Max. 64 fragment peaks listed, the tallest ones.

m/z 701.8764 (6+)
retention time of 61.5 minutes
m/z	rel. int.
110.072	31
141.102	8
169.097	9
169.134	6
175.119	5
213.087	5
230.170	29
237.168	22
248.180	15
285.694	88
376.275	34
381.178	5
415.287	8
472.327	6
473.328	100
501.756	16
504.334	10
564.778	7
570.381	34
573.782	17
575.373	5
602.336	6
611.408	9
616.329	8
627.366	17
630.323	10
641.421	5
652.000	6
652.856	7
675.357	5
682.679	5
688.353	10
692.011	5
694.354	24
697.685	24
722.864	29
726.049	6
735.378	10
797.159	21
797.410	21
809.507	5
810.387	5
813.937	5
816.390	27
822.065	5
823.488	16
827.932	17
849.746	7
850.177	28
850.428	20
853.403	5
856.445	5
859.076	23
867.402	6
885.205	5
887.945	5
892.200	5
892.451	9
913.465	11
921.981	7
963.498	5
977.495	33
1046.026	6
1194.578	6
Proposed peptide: (tmt)-GSIDREDGSLQGPIGNQHIY(ph)QPVGK(tmt)PDPAAPPK(tmt), 99%
Elemental formula: C174[13C]12H297N47[15N]3O58P; Share of listed intensity explained: 72%; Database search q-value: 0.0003; From protein: Focal adhesion kinase 1 (PTK2, Q05397); Protein's organism: Homo sapiens
Explained peaks: immonium H at 110.072; internal PA-28 at 141.102; internal PA at 169.097; internal PD at 213.087; whole tag at 230.170; y2^2+ at 237.168; y3^2+ at 285.694; y1 at 376.275; internal PDPA at 381.178; internal GK(tmt) at 415.287; y2 at 473.328; b7^2+ at 501.756; b9-18^2+ at 564.778; y3 at 570.381; b9^2+ at 573.782; b4 at 602.336; internal PVGK(tmt) at 611.408; internal GK(tmt)PD at 627.366; b10^2+ at 630.323; y4 at 641.421; b11^2+ at 694.354; b18^3+ at 697.685; b12^2+ at 722.864; b19^3+ at 735.378; y6 at 809.507; b20^3+ at 816.390; internal PVGK(tmt)PD at 823.488; b14^2+ at 827.932; b15^2+ at 856.445; b21^3+ at 859.076; b16^2+ at 913.465; b17^2+ at 977.495; b18^2+ at 1046.026

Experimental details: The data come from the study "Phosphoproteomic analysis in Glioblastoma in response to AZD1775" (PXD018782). The sample is from Homo sapiens. The sample: strain: patient-derived xenograft line GBM84; material: glioblastoma xenograft tumour tissue; health: glioblastoma; method: TMT6plex labelling. Enzymatic digestion was performed using trypsin. Note that fragmentation was by HCD.